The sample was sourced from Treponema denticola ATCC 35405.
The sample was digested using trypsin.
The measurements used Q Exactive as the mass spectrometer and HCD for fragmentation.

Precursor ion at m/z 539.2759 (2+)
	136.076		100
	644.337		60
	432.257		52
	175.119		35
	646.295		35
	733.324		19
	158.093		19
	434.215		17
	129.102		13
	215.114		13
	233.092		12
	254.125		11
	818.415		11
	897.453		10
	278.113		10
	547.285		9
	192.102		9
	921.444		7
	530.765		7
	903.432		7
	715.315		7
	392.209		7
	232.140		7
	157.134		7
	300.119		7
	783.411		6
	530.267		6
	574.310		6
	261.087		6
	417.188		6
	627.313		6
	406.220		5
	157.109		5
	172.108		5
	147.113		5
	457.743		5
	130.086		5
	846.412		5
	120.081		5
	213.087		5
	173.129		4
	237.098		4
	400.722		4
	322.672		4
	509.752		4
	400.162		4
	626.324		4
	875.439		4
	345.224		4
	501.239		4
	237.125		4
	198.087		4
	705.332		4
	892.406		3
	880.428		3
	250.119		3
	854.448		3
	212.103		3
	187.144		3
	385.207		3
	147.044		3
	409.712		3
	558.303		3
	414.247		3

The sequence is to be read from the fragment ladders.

The 2+ precursor ion, m/z 539.2759, has neutral mass 1076.537 Da.

From a start of water plus a proton (19.018), the y ions read from the C-terminal end:
y1 175.119: +156.101 = R
y2 232.140: +57.021 = G
y3 345.224: +113.084 = L/I
y4 432.257: +87.033 = S
y5 547.285: +115.028 = D
y6 644.337: +97.052 = P
From the final y ion to the whole peptide (MH+): 433.21 = residues left unassigned

b-ion ladder, read starting at the N-terminus, from a single proton (1.007):
b2 278.113: +277.106 = a gap that could be N + Y
b3 434.215: +156.102 = R
b5 646.295: +212.080 = a gap that could be D + P
b6 733.324: +87.029 = S
b7 846.412: +113.088 = L/I
b8 903.432: +57.020 = G
From the final b ion to the whole peptide (MH+ minus water): 156.10 = R

Combined: [277.106]RPDSLGR. These steps give only the mass of each gap. I and L are not distinguished.

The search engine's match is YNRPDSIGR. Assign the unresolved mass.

Gap 277.106 -> YN (277.106)
Peptide mass: 1076.536 Da (calculated).

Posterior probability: 0.99
Fragment assignments: 175.12 -> y(1), 232.14 -> y(2), 345.22 -> y(3), 432.26 -> y(4), 547.29 -> y(5), 644.34 -> y(6), 322.67 -> y(6)++, 400.72 -> y(7)++, 457.74 -> y(8)++, 278.11 -> b(2), 434.22 -> b(3), 646.30 -> b(5), 733.32 -> b(6), 846.41 -> b(7), 903.43 -> b(8), 157.11 -> y(1)-H2O, 158.09 -> y(1)-NH3, 215.11 -> y(2)-NH3, 414.25 -> y(4)-H2O, 626.32 -> y(6)-H2O, 627.31 -> y(6)-NH3, 783.41 -> y(7)-NH3, 392.21 -> y(7)-NH3++, 897.45 -> y(8)-NH3, 261.09 -> b(2)-NH3, 417.19 -> b(3)-NH3, 715.32 -> b(6)-H2O, 250.12 -> a(2), 406.22 -> a(3), 705.33 -> a(6), 818.42 -> a(7), 875.44 -> a(8), 530.27 -> parent-H2O++, 530.77 -> parent-NH3++, 213.09 -> PD internal, 300.12 -> PDS internal, 136.08 -> imm. Y